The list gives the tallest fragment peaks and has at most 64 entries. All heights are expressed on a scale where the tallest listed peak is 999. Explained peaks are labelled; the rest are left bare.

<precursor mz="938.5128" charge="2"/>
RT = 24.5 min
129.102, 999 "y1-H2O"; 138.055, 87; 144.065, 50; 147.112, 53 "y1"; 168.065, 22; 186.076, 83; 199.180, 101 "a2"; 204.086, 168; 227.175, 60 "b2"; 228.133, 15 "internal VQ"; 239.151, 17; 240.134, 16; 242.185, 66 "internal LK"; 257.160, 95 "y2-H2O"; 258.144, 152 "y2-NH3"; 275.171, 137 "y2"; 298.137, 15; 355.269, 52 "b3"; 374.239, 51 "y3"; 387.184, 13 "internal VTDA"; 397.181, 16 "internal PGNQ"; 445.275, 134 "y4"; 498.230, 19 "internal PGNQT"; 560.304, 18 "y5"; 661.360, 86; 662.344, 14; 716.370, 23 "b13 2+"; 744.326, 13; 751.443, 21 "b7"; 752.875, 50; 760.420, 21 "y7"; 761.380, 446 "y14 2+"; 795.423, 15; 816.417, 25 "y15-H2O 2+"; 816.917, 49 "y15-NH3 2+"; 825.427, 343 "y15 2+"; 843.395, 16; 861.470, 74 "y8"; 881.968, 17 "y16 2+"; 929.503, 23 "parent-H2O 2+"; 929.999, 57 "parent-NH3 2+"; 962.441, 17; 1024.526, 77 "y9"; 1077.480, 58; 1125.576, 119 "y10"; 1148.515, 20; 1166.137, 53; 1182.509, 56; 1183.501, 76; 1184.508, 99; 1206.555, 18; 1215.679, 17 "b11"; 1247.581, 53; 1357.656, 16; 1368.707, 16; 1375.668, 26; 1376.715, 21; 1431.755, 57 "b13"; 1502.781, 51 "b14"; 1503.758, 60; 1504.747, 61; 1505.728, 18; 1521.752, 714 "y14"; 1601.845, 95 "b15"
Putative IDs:
  LLKPGNQTYTVTDAVQK, high
Calculated mass: 1875.0102 Da | Share of listed intensity explained: 76% | Bond coverage: 13 of 16 | Neutral mass: 1875.011 Da

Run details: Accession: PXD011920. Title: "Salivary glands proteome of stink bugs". The sample: material: salivary glands (mature females); extract: soluble protein, trypsin digest. Proteolysis: trypsin. Spectrometer: Q Exactive Plus.